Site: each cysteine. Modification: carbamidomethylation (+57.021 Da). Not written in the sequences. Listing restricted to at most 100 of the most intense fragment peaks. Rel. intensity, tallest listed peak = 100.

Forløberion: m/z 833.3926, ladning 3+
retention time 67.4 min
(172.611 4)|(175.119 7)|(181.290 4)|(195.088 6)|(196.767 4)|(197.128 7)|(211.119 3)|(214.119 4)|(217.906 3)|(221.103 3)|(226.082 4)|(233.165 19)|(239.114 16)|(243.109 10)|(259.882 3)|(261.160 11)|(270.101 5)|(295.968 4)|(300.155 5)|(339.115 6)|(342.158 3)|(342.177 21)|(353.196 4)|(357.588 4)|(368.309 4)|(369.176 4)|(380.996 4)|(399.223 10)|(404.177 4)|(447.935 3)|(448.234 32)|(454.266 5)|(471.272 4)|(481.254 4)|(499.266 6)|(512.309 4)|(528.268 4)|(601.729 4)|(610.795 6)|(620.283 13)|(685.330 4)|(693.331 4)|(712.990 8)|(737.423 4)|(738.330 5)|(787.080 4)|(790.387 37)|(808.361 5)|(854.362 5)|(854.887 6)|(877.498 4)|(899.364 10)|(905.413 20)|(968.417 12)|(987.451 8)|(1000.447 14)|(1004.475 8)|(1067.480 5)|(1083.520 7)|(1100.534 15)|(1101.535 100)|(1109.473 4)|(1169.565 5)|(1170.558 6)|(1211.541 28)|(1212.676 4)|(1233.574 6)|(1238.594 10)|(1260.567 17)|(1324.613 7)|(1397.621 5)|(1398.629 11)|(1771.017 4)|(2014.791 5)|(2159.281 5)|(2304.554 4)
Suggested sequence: FLTHGESSAGLCHPVDGIGDICR, 0.99
Modifications: only the fixed ones
Calculated monoisotopic mass: 2497.1478 Da
Error: +3.3 ppm
Intensity explained: 62%
Neutral mass: 2497.156 Da
Residues the ladder does not order: F1-L2, G5-E6, S7-G10, G17-I18, G19-D20, I21-C22
Peaks accounted for: 175.119 is y1, 195.088 is internal HG, 197.128 is internal PV, 211.119 is internal TH-CO, 221.103 is internal TH-H2O, 233.165 is a2, 239.114 is internal TH, 261.160 is b2, 369.176 is internal PVDG, 399.223 is internal IGDI, 448.234 is y3, 471.272 is a4, 481.254 is b4-H2O, 499.266 is b4, 610.795 is y11-H2O 2+, 620.283 is y5, 685.330 is b6, 712.990 is y20 3+, 790.387 is y7, 854.887 is b16 2+, 905.413 is y8, 987.451 is b10, 1000.447 is y19 2+, 1004.475 is y9, 1083.520 is y10-H2O, 1100.534 is b11, 1101.535 is y10, 1238.594 is y11, 1260.567 is b12, 1397.621 is b13, 1398.629 is y12

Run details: The sample derives from Dicentrarchus labrax. Recorded for this sample: material: liver; time: 85 days of feeding. Cleaved with trypsin. Instrument = Q Exactive.